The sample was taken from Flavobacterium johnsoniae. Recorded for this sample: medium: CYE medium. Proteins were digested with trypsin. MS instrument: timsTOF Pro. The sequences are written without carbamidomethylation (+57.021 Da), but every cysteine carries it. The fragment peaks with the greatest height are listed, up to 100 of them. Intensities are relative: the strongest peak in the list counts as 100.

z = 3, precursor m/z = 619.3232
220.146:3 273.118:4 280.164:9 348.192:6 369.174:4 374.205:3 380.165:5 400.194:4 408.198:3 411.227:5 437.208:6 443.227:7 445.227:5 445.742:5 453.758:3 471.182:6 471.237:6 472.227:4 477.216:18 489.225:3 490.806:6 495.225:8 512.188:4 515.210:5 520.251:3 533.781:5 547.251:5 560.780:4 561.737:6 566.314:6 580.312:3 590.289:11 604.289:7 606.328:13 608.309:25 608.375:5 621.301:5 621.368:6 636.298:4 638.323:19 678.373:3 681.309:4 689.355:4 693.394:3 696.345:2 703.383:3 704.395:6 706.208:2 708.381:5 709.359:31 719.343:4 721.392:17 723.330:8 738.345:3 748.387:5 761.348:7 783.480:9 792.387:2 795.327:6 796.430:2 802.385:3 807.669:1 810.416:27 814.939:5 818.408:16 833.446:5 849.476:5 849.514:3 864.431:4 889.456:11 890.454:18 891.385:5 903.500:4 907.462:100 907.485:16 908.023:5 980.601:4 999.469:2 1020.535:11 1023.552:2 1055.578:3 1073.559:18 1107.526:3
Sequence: EVPYFSILPTATQYAR (99%)
PTMs: none; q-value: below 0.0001; Precursor neutral mass: 1854.948 Da; Residues the ladder does not order: E1-Y4, T12-R16
Fragment ions: int. FSI 348.192, y8-H2O(2+) 445.227, b4 489.225, y4-NH3 520.251, a5 608.309, y5-NH3 621.301, b5 636.298, y5 638.323, y6 709.359, int. PYFSIL 721.392, b6 723.330, y7-H2O 792.387, y7 810.416, b7-H2O 818.408, y8-H2O 889.456, y8 907.462, y9 1020.535